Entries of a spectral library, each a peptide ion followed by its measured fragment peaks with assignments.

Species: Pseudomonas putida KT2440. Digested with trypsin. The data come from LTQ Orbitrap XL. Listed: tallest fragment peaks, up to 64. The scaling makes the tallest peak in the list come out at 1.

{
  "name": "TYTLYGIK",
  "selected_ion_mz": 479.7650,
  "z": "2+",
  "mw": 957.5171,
  "mz": [67.484, 70.066, 72.081, 74.061, 84.045, 84.081, 86.097, 101.071, 102.055, 110.071, 120.081, 129.102, 130.086, 136.075, 147.112, 175.119, 192.101, 237.123, 265.118, 317.217, 435.224, 593.361, 694.411],
  "rel_int": [0.015, 0.063, 0.153, 0.201, 0.111, 0.090, 0.504, 0.108, 0.054, 0.115, 0.056, 0.227, 0.034, 0.198, 0.089, 0.014, 0.015, 1.000, 0.073, 0.069, 0.034, 0.054, 0.393],
  "ann": ["", "", "", "a1", "", "imm(K-NH3)", "imm(L/I)", "", "", "", "", "y1-H2O", "y1-NH3", "imm(Y)", "y1", "", "", "a2", "b2", "y3", "int. TLYG", "y5", "y6"]
}
ID confidence: 0.99